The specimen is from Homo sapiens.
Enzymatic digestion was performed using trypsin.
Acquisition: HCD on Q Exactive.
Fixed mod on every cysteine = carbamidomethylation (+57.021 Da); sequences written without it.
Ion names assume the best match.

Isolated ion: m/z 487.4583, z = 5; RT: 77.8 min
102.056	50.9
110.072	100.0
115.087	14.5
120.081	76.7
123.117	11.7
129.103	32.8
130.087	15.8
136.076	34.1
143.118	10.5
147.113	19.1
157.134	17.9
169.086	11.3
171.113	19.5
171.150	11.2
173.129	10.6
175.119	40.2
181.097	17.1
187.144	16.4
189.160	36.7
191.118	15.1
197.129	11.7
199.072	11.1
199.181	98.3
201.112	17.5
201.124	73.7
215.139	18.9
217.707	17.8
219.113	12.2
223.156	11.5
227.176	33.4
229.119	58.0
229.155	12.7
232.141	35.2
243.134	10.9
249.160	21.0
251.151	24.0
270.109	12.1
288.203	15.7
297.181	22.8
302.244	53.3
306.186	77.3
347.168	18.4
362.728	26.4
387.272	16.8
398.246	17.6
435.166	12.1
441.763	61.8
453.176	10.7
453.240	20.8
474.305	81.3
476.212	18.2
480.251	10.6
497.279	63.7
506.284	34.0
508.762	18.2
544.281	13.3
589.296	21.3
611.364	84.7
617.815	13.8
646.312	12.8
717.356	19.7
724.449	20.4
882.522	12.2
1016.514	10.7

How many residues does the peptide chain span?
Its length is 20 residues.

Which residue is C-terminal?
It is arginine (R).

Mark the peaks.
Imm-H 110.072
y5 611.364
y4 474.305
y5++ 306.186
a2 201.124
y9-H2O++ 497.279
y8++ 441.763
b2 229.119
Imm-E 102.056
y1 175.119
y9++ 506.284
y6++ 362.728
internal HL 251.151
y5-H2O++ 297.181
y6 724.449
internal TI 215.139
y7++ 398.246
y3 387.272
internal TI-CO 187.144
y2 288.203
b10-H2O++ 646.312
y8 882.522
internal TI-H2O 197.129
internal HL-CO 223.156
internal IE 243.134

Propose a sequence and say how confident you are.
VEECK[GG]THLPTIESAIHSVLR (99%)

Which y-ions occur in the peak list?
y1, y2, y3, y4, y5, y6, y7, y8 and y9.

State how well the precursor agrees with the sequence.
Calculated m/z: 487.4569; error: +2.8 ppm.

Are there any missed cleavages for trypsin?
Zero.